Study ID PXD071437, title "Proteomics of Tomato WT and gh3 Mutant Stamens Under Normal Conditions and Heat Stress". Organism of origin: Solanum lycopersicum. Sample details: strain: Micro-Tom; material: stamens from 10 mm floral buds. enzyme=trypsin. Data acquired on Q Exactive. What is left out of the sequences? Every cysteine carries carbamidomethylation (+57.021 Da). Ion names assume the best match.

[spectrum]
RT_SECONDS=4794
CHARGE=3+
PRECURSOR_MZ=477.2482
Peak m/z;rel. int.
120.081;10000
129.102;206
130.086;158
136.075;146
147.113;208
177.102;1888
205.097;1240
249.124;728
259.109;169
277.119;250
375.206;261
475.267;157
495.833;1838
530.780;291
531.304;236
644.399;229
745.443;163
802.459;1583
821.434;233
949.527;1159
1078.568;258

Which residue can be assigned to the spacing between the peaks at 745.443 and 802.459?
The residue mass of glycine (G) is 57.021, which matches the gap of 57.016.

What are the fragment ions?
mz,ion
147.113,y1+
375.206,y3+
531.304,y4+
745.443,y6+
802.459,y7+
949.527,y8+
475.267,y8++
1078.568,y9+
205.097,b2+
129.102,y1-H2O+
130.086,y1-NH3+
530.780,y9-H2O++
177.102,a2+
249.124,int(FE-CO)
259.109,int(FE-H2O)
277.119,int(FE)
120.081,imm F

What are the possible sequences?
FGFEFGTLRPMK
Certainty: confident

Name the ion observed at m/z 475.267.
Peak m/z 475.267 -> y8++: the last 8 residues (FGTLRPMK), charge 2+.

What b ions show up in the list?
b2.

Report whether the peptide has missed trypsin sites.
No missed sites.

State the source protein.
Glutamate--cysteine ligase, chloroplastic (GSH1, O22493), residues 118 to 129.